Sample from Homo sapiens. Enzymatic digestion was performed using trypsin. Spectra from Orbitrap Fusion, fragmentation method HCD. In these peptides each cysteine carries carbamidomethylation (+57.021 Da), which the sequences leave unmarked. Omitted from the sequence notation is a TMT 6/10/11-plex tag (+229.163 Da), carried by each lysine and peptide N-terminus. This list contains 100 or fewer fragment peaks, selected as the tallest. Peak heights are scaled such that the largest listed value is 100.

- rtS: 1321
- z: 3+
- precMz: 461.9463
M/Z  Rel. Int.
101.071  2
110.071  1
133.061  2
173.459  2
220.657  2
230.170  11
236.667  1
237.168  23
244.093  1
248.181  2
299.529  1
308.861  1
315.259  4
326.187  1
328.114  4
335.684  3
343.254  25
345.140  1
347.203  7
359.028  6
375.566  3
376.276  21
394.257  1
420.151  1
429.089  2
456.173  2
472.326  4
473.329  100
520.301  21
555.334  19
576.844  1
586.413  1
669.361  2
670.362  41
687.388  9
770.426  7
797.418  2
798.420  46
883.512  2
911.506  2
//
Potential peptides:
* LPDDQIPK: 99%
PTMs: only the fixed ones
Mass error: -0.3 ppm
Cleavages seen: 6 of 7
Protein match: ATP-dependent 6-phosphofructokinase, platelet type (PFKP, Q01813)
Position in protein: 401-408
Species: Homo sapiens
Measured neutral mass: 1382.817 Da
Order not shown by the fragments: P2-D3
Identified fragments: imm(Q) 101.071, cleaved tag 230.170, y2²⁺ 237.168, internal DQ 244.093, a1 315.259, internal PDD 328.114, b1 343.254, y1 376.276, internal PDDQ 456.173, y2 473.329, b3 555.334, y3 586.413, b4 670.362, a5 770.426, b5 798.420, a6 883.512, b6 911.506